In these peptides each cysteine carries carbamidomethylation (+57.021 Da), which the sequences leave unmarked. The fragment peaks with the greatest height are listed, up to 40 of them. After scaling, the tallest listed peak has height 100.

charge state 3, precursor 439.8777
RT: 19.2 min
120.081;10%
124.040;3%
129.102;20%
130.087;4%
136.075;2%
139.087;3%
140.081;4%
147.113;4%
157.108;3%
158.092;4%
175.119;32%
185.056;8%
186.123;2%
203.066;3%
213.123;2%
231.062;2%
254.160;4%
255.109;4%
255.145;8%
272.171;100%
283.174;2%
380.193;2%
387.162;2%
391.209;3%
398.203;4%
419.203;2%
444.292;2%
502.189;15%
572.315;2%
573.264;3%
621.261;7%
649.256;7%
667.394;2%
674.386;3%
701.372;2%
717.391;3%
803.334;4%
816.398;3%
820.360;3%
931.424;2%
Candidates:
  DDDRFPGKDPR (confident)
Mods: none
Elemental formula: C55H84N18O20
Calculated monoisotopic mass: 1316.6109 Da
Error: +0.3 ppm
Share of listed intensity explained: 73%
Source protein: 2,3-bisphosphoglycerate-dependent phosphoglycerate mutase (gpmA, B4EST0)
Measured neutral mass: 1316.611 Da
Residues the ladder does not order: D3-R4
Fragment matches:
F immonium 120.08
y1-H2O 157.11
y1-NH3 158.09
y1 175.12
int(GK) 186.12
a2 203.07
b2 231.06
y2-H2O 254.16
y2-NH3 255.15
y2 272.17
int(PGK) 283.17
int(DDR) 387.16
int(PGKD) 398.20
int(DRF) 419.20
b4 502.19
y5 572.32
a5 621.26
b5 649.26
b7 803.33
b8 931.42

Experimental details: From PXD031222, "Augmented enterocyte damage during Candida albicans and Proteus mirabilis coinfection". The study covers Candida albicans and Proteus mirabilis HI4320. Sample details: strain: HI4320; medium: KBM cell culture medium; treatment: none (unconditioned medium); time: 5 h. Proteolysis: trypsin. The measurements were made on Q Exactive HF.